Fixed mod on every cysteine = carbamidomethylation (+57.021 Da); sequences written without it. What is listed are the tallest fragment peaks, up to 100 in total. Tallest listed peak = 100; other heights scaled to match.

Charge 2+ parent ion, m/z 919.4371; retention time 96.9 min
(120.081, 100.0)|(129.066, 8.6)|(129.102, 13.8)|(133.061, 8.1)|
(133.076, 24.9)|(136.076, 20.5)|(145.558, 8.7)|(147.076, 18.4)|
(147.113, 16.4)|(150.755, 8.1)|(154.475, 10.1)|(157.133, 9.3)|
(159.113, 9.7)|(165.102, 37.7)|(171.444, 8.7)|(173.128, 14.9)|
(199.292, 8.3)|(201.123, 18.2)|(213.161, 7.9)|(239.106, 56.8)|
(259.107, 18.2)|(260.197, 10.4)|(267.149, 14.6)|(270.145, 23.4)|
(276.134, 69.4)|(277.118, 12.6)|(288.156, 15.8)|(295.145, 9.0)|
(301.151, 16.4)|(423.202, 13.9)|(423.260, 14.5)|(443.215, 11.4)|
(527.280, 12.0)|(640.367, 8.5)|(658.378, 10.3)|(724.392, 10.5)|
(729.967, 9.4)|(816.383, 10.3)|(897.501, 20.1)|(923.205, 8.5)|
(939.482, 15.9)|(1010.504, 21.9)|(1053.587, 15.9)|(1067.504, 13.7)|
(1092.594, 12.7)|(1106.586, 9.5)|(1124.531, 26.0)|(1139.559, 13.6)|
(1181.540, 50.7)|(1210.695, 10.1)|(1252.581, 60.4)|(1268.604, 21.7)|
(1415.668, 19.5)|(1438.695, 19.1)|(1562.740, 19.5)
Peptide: FQFFEEAQSTEAYLK (99%)
Molecular formula: C86H120N18O27; Precursor mass error: +1.4 ppm; Intensity explained: 36%; Backbone bonds with an ion: 9 of 14; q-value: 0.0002; Taxon: Homo sapiens; Stretches of unproven order: F1-Q2, E6-A7, Q8-S9, T10-A12
Explained peaks: 120.08 immonium F, 129.10 y1-18, 136.08 immonium Y, 147.11 y1, 259.11 b2-17, 260.20 y2, 276.13 b2, 423.20 b3, 423.26 y3, 724.39 y6, 939.48 y8, 1139.56 y10, 1268.60 y11, 1415.67 y12, 1562.74 y13

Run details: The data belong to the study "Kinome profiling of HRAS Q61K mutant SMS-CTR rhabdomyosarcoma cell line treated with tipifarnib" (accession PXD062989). Organism: Homo sapiens. Recorded for this sample: strain: SMS-CTR; material: rhabdomyosarcoma cell line; genotype: HRAS Q61K mutant; extract: multiplexed kinase inhibitor bead enrichment. Digestion enzyme: trypsin. Peptides were fragmented with HCD and the spectra were recorded on Q Exactive HF.